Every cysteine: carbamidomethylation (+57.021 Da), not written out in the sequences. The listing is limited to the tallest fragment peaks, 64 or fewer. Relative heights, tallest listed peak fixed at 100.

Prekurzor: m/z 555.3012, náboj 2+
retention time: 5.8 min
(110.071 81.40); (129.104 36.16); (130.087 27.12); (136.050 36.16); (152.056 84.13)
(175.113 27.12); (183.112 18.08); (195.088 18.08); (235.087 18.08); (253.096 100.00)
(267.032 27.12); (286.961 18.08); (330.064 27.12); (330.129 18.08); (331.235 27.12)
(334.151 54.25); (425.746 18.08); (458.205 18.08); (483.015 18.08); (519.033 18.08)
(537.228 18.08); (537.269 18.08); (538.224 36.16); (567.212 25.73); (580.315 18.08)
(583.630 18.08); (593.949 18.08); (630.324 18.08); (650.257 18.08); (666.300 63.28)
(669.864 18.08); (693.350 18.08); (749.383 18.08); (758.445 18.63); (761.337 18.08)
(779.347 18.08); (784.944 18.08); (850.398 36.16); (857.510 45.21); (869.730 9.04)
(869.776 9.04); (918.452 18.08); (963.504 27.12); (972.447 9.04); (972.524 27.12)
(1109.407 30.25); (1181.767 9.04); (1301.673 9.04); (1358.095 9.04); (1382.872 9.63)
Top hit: HDVDAQIALK [0.99]
Mass error: +0.2 ppm
Cleavages seen: 8 of 9
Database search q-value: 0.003
Annotated peaks: 253.096 is b2, 110.071 is immonium H, 666.300 is b6, 334.151 is b3-18, 857.510 is y8, 129.104 is y1-18, 538.224 is b5, 850.398 is b8, 130.087 is y1-17, 331.235 is y3, 963.504 is b9, 972.524 is y9, 758.445 is y7, 235.087 is b2-18, 330.129 is int(DVD), 761.337 is b7-18, 779.347 is b7

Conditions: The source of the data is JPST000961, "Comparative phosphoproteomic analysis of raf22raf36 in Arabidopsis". In terms of species, the sample is from Arabidopsis thaliana. Proteins were digested with trypsin. The data come from TripleTOF 5600.